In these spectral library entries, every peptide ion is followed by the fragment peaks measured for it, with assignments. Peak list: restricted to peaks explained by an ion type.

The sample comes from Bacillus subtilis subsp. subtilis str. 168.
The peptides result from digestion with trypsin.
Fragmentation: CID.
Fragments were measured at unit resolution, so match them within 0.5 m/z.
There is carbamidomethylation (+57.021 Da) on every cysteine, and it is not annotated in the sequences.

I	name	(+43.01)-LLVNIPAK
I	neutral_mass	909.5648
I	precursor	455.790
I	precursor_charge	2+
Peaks
157.0, 14 <b1>; 218.1, 7 <y2>; 270.2, 34 <b2>; 315.2, 27 <y3>; 369.2, 28 <b3>; 411.2, 5 <y4-NH3>
428.3, 21 <y4>; 446.5, 100 <p-H2O++>; 542.4, 48 <y5>; 596.4, 21 <b5>; 641.4, 80 <y6>; 754.5, 58 <y7>
764.5, 4 <b7>
END
Match confidence: probable, 90%